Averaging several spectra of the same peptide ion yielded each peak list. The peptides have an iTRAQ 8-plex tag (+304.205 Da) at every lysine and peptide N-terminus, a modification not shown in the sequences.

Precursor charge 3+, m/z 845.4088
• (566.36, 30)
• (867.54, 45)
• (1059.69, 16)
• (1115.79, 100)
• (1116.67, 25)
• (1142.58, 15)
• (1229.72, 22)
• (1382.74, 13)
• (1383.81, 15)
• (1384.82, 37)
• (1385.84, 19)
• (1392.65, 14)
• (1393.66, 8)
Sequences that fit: {"IYSFNEGNYQM[Oxidation]WDDK": "85%"}
Modified residues: oxidation on M11 | Calculated monoisotopic mass: 2533.2045 Da | Explained intensity: 72% | From protein: Fructose-1,6-bisphosphatase 1, chloroplastic (CFBP1, P25851) | Protein's organism: Arabidopsis thaliana
Annotated peaks: 566.36 is y2 | 867.54 is y4 | 1115.79 is b7 | 1116.67 is b7 13C | 1142.58 is y6 | 1229.72 is b8 | 1392.65 is b9 | 1393.66 is b9 13C

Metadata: Sampled organism(s): Arabidopsis thaliana. The spectra were recorded with CID fragmentation. Low-resolution MS/MS; allow 0.5 m/z on fragment masses.